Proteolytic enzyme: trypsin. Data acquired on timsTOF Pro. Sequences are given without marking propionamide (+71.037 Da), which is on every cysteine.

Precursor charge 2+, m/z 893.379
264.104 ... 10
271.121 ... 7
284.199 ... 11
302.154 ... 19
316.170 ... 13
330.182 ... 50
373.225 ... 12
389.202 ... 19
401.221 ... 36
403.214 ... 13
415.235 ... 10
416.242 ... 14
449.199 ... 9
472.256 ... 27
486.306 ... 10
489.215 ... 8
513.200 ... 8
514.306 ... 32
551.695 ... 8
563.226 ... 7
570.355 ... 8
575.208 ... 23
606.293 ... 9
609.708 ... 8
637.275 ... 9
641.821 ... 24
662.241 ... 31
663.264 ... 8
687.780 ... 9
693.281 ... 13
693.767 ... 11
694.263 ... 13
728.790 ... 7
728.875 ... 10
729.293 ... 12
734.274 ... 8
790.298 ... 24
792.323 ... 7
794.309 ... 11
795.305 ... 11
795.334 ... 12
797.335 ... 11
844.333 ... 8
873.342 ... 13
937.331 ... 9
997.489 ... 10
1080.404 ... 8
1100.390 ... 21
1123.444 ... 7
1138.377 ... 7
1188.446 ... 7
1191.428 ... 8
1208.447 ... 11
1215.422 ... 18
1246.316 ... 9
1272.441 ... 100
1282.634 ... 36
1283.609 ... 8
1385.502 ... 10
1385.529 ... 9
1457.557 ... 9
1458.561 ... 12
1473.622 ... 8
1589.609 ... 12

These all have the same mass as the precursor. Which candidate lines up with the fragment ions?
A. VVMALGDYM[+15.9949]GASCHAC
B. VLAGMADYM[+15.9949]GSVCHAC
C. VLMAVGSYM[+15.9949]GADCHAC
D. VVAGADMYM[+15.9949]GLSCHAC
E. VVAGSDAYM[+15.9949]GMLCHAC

The peptide is VVMALGDYM[+15.9949]GASCHAC (A). The counts of b and y ions that match are 15 for A, 5 for B, 7 for C, 5 for D and 4 for E.

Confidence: secure, 99%
Labelled peaks: 264.104 = y2, 302.154 = internal-VMA, 316.170 = internal-MAL, 330.182 = b3, 373.225 = a4, 401.221 = b4, 415.235 = internal-VMAL, 449.199 = internal-LGDY, 514.306 = b5, 575.208 = y4, 662.241 = y5, 728.790 = y13++, 729.293 = y13++ isotope, 790.298 = y7, 794.309 = y14++, 797.335 = b15++, 937.331 = y8, 1100.390 = y9, 1208.447 = y11-CH4SO, 1215.422 = y10, 1272.441 = y11, 1385.529 = y12